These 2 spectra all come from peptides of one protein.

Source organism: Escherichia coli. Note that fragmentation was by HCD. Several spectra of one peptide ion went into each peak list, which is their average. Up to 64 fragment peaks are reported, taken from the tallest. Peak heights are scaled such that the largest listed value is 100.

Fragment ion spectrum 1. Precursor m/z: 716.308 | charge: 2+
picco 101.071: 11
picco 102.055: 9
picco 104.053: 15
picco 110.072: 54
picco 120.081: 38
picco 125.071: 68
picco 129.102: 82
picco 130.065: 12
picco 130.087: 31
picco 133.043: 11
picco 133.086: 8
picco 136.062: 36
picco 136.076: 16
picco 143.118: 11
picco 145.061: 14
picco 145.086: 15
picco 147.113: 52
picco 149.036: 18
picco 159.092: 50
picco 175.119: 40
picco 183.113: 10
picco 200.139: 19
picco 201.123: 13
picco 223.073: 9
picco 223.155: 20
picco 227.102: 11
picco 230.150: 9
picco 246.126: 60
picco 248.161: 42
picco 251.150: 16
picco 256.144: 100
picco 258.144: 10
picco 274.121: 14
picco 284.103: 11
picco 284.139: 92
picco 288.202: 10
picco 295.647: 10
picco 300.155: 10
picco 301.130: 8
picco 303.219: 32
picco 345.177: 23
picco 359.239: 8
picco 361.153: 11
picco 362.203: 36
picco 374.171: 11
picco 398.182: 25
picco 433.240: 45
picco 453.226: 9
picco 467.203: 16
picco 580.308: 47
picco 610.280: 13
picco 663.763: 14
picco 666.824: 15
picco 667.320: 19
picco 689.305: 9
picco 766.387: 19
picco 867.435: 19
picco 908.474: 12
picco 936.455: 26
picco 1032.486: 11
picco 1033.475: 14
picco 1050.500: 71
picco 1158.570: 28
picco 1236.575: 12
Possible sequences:
* PWNS[+79.9663]TWFANTK	98%
Peak annotations:
picco 101.071: 11 = ?
picco 102.055: 9 = ?
picco 104.053: 15 = ?
picco 110.072: 54 = ?
picco 120.081: 38 = immonium F
picco 125.071: 68 = ?
picco 129.102: 82 = y1-H2O
picco 130.065: 12 = ?
picco 130.087: 31 = y1-NH3
picco 133.043: 11 = ?
picco 133.086: 8 = ?
picco 136.062: 36 = ?
picco 136.076: 16 = ?
picco 143.118: 11 = ?
picco 145.061: 14 = ?
picco 145.086: 15 = ?
picco 147.113: 52 = y1
picco 149.036: 18 = ?
picco 159.092: 50 = immonium W
picco 175.119: 40 = ?
picco 183.113: 10 = ?
picco 200.139: 19 = ?
picco 201.123: 13 = ?
picco 223.073: 9 = ?
picco 223.155: 20 = ?
picco 227.102: 11 = ?
picco 230.150: 9 = y2-H2O
picco 246.126: 60 = ?
picco 248.161: 42 = y2
picco 251.150: 16 = ?
picco 256.144: 100 = a2
picco 258.144: 10 = ?
picco 274.121: 14 = ?
picco 284.103: 11 = ?
picco 284.139: 92 = b2
picco 288.202: 10 = ?
picco 295.647: 10 = ?
picco 300.155: 10 = ?
picco 301.130: 8 = int WN
picco 303.219: 32 = ?
picco 345.177: 23 = y3-NH3
picco 359.239: 8 = ?
picco 361.153: 11 = ?
picco 362.203: 36 = y3
picco 374.171: 11 = ?
picco 398.182: 25 = b3
picco 433.240: 45 = y4
picco 453.226: 9 = ?
picco 467.203: 16 = b4-H3PO4
picco 580.308: 47 = y5
picco 610.280: 13 = ?
picco 663.763: 14 = ?
picco 666.824: 15 = ?
picco 667.320: 19 = prec-H3PO4++
picco 689.305: 9 = ?
picco 766.387: 19 = y6
picco 867.435: 19 = y7
picco 908.474: 12 = ?
picco 936.455: 26 = y8-H3PO4
picco 1032.486: 11 = ?
picco 1033.475: 14 = ?
picco 1050.500: 71 = y9-H3PO4
picco 1158.570: 28 = ?
picco 1236.575: 12 = y10-H3PO4

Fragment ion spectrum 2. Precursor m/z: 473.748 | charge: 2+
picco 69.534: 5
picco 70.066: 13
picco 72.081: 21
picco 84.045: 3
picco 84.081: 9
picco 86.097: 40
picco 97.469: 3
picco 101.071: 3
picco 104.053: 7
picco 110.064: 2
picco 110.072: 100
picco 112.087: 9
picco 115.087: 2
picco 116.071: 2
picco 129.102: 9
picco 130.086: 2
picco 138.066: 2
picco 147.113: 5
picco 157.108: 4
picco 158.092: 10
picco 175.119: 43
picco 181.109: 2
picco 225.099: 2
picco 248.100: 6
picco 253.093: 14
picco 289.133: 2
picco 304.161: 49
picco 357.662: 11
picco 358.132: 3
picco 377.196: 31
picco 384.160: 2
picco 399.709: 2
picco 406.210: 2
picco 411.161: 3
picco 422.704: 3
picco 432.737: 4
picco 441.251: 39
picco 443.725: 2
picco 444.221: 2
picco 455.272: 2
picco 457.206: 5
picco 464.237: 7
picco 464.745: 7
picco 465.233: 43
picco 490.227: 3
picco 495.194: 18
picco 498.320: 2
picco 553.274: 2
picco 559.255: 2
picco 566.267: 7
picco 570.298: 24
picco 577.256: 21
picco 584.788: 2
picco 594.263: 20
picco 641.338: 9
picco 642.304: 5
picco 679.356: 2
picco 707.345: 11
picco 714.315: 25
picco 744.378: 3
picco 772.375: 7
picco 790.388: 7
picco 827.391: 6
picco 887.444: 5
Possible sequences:
* RAVQN[+0.9840]AMR	99%
Peak annotations:
picco 69.534: 5 = ?
picco 70.066: 13 = ?
picco 72.081: 21 = immonium V
picco 84.045: 3 = immonium Q-NH3
picco 84.081: 9 = ?
picco 86.097: 40 = ?
picco 97.469: 3 = ?
picco 101.071: 3 = immonium Q
picco 104.053: 7 = immonium M
picco 110.064: 2 = ?
picco 110.072: 100 = ?
picco 112.087: 9 = immonium R-NH3
picco 115.087: 2 = ?
picco 116.071: 2 = ?
picco 129.102: 9 = ?
picco 130.086: 2 = ?
picco 138.066: 2 = ?
picco 147.113: 5 = ?
picco 157.108: 4 = y1-H2O
picco 158.092: 10 = y1-NH3
picco 175.119: 43 = y1
picco 181.109: 2 = ?
picco 225.099: 2 = ?
picco 248.100: 6 = ?
picco 253.093: 14 = ?
picco 289.133: 2 = y2-NH3
picco 304.161: 49 = ?
picco 357.662: 11 = ?
picco 358.132: 3 = ?
picco 377.196: 31 = y3
picco 384.160: 2 = ?
picco 399.709: 2 = ?
picco 406.210: 2 = ?
picco 411.161: 3 = ?
picco 422.704: 3 = ?
picco 432.737: 4 = ?
picco 441.251: 39 = ?
picco 443.725: 2 = ?
picco 444.221: 2 = ?
picco 455.272: 2 = b4
picco 457.206: 5 = ?
picco 464.237: 7 = ?
picco 464.745: 7 = prec-H2O++
picco 465.233: 43 = prec-NH3++
picco 490.227: 3 = ?
picco 495.194: 18 = ?
picco 498.320: 2 = ?
picco 553.274: 2 = b5-NH3
picco 559.255: 2 = ?
picco 566.267: 7 = ?
picco 570.298: 24 = b5
picco 577.256: 21 = ?
picco 584.788: 2 = ?
picco 594.263: 20 = ?
picco 641.338: 9 = b6
picco 642.304: 5 = ?
picco 679.356: 2 = ?
picco 707.345: 11 = ?
picco 714.315: 25 = ?
picco 744.378: 3 = a7
picco 772.375: 7 = b7
picco 790.388: 7 = y7
picco 827.391: 6 = ?
picco 887.444: 5 = ?

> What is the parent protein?
Small ribosomal subunit protein uS3 (rpsC, P0A7V3).

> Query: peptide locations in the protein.
PWNSTWFANTK (17-27), RAVQNAMR (136-143).

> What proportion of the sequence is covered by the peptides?
Residues covered: 19; residues in the protein: 233; coverage: 8%.